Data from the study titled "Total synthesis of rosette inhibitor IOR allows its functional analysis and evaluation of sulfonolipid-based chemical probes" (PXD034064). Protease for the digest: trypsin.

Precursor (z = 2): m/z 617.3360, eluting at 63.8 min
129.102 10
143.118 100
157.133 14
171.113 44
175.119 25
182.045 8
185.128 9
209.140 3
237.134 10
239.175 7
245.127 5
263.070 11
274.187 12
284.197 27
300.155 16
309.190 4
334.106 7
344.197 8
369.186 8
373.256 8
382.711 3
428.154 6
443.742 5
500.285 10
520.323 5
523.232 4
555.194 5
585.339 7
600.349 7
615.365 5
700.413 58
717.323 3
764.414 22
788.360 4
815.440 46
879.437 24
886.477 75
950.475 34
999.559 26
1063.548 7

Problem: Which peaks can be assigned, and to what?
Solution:
ion	m/z
y1 +R	175.119
y2 +V	274.187
y3 +V	373.256
y4 +F	520.323
y5++ +P	309.190
y6 +M[Oxidation]	764.414
y6++	382.711
y7 +D	879.437
y8 +A	950.475
b2 +GI	171.113
b3 +I	284.197
y5-NH3	600.349
y6-CH4SO	700.413
y7-CH4SO	815.440
y8-CH4SO	886.477
y9-CH4SO	999.559
a2	143.118
precursor-CH4SO++	585.339
internal-IA-CO	157.133
internal-IA	185.128
internal-PF	245.127
internal-DM[Oxidation]	263.070
internal-IAD	300.155
internal-ADM[Oxidation]	334.106
internal-PFV	344.197

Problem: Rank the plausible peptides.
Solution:
1. GIIADM[Oxidation]PFVVR 99%

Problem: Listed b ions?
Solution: b2 and b3.

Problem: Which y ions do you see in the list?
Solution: y1, y2, y3, y4, y5, y6, y7 and y8.

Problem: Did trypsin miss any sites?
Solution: No.